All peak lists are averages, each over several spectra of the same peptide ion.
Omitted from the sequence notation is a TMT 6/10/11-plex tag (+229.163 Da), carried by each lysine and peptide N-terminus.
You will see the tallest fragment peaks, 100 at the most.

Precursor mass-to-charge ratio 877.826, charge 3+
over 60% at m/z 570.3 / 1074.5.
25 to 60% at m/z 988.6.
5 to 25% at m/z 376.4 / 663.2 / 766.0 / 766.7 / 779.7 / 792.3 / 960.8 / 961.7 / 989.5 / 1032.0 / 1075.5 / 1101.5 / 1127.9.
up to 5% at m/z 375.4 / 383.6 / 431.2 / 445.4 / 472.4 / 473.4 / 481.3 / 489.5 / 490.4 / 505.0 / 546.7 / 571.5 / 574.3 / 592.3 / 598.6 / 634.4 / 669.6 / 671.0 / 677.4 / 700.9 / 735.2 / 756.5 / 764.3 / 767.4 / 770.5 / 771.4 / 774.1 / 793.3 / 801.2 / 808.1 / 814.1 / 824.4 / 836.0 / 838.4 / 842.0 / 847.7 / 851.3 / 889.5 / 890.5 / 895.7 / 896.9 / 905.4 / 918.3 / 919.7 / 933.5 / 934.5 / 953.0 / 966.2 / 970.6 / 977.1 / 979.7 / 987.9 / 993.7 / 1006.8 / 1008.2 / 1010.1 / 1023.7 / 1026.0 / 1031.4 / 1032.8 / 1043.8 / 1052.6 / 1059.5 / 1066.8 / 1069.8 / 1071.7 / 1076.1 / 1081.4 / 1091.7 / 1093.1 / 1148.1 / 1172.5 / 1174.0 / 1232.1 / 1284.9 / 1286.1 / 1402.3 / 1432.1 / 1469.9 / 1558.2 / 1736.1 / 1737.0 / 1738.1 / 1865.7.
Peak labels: b8 (1074.5), y3 (570.3), y5 (766.7), y1 (376.4), b8 13C (1075.5), b17^2 (1032.0), b7 (961.7), b4 (663.2), y13^2 (836.0), b3 (592.3), y2 (473.4), b6 (890.5)
First choice: NTFANLAIPLFSM(ox)AEPVPPK [99%]
Chemical formula: C117[13C]8H197N25[15N]2O32S
Monoisotopic mass: 2630.4548 Da
Share of listed intensity explained: 47%
Bond coverage: 9 of 19

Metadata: Sampled organism(s): Zea mays. Ions fragmented via CID. Fragment m/z values are accurate only to about 0.5.